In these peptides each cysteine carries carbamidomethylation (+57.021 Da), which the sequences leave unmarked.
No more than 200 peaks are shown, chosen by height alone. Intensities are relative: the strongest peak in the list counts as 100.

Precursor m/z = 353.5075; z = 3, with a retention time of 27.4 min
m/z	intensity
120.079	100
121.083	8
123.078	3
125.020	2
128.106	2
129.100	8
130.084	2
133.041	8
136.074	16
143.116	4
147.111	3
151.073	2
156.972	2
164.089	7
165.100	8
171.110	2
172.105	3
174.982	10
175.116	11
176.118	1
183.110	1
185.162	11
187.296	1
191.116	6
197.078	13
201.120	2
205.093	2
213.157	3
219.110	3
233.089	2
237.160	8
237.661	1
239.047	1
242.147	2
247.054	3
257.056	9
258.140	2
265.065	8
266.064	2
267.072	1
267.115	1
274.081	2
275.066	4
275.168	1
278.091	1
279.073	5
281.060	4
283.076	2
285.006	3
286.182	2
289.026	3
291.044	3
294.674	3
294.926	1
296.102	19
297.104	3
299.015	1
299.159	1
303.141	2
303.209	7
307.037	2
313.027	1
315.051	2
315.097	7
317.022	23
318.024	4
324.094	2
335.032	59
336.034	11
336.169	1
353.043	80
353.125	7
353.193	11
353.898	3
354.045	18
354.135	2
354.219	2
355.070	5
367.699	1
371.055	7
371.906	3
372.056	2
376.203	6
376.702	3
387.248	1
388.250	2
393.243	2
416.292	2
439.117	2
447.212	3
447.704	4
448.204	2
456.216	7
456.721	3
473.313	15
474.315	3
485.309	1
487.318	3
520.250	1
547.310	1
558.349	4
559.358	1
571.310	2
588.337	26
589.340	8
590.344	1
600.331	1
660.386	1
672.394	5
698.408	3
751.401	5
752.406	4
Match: FCYDGLKR
Estimated confidence: 99%
Other candidates: none in contention
Mods: only the fixed ones; Chemical formula: C47H71N13O13S; Monoisotopic mass: 1057.5015 Da; Precursor mass error: -0.8 ppm; Cleavages seen: 7 of 7; Order not fixed by the main ion series: none
Ions assigned: 120.08 = immonium F | 121.08 = immonium F isotope | 133.04 = immonium C(cam) | 136.07 = immonium Y | 175.12 = y(1) | 176.12 = y(1) isotope | 237.16 = y(4)++ | 237.66 = y(4)++ isotope | 286.18 = y(2)-NH3 | 294.67 = y(5)++ | 303.21 = y(2) | 376.20 = y(6)++ | 376.70 = y(6)++ isotope | 416.29 = y(3) | 447.21 = y(7)-H2O++ | 447.70 = y(7)-NH3++ | 448.20 = y(7)-NH3++ isotope | 456.22 = y(7)++ | 456.72 = y(7)++ isotope | 473.31 = y(4) | 474.32 = y(4) isotope | 571.31 = y(5)-NH3 | 588.34 = y(5) | 589.34 = y(5) isotope | 590.34 = y(5) 2nd isotope | 751.40 = y(6) | 752.41 = y(6) isotope

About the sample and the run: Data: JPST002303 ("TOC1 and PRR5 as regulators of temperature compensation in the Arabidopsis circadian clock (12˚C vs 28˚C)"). The analysed material came from Arabidopsis thaliana. The protease used was trypsin. The instrument in this experiment was Orbitrap Exploris 480; ions were fragmented by HCD.